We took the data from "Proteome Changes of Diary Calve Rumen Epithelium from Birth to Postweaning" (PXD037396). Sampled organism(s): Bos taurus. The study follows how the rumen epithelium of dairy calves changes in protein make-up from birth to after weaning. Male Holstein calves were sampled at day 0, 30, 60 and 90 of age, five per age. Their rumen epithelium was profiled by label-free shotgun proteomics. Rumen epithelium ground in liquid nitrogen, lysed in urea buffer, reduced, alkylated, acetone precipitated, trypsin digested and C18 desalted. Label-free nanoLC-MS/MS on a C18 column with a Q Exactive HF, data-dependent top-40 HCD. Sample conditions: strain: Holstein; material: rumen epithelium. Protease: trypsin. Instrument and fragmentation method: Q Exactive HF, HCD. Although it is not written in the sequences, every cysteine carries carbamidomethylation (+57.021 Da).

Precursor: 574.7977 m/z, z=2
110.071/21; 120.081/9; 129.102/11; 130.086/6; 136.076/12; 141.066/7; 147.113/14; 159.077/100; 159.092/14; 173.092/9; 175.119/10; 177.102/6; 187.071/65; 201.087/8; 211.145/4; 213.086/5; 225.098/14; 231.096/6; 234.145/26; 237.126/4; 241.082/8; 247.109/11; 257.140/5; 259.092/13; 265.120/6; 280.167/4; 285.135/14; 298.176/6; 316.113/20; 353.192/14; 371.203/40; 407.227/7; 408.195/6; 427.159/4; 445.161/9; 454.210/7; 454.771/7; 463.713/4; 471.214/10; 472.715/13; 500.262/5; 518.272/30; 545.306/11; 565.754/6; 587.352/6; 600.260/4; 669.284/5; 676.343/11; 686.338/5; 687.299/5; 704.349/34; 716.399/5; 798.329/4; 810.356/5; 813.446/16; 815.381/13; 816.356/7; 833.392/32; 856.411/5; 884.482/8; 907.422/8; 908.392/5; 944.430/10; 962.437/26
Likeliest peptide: YTAPELEVAR [strong, 90%]
Mods: none
Elemental formula: C51H81N13O17
Share of listed intensity explained: 10%
Bond coverage: 5 of 9
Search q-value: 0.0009
Precursor neutral mass: 1147.581 Da
Residues the ladder does not order: Y1-T2, L6-A9
Ions assigned: 136.076 Imm-Y, 175.119 y1+, 237.126 a2+, 247.109 b2-H2O+, 265.120 b2+, 407.227 y7++, 587.352 y5+, 716.399 y6+, 813.446 y7+, 884.482 y8+
Another precursor seems to contribute: DAEEWFHSK/2 at m/z 574.75, with 147.113 y1+, 187.071 b2+, 234.145 y2+, 316.113 b3+, 371.203 y3+, 445.161 b4+, 518.272 y4+, 704.349 y5+, 833.392 y6+, 962.437 y7+